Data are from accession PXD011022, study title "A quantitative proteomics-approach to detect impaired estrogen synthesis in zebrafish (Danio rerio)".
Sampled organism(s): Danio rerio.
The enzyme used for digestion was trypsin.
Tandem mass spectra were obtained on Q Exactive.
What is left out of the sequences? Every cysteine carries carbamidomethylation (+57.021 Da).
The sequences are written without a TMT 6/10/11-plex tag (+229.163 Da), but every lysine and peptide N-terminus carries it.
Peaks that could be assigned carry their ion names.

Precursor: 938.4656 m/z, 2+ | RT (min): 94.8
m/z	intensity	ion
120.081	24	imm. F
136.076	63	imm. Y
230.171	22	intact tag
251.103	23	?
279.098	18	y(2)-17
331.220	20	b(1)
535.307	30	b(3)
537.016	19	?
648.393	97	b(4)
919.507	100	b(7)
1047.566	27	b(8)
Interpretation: TGFLVGDQISFADYN, very likely
Precursor error: -4.6 ppm
Share of listed intensity explained: 90%
Backbone bonds with an ion: 5 of 14
Protein: Glutathione S-transferase (gstp1.2, Q9DDU5)
Protein's organism: Danio rerio
Observed mass: 1874.917 Da
Residues the ladder does not order: G2-F3, V5-D7, I9-N15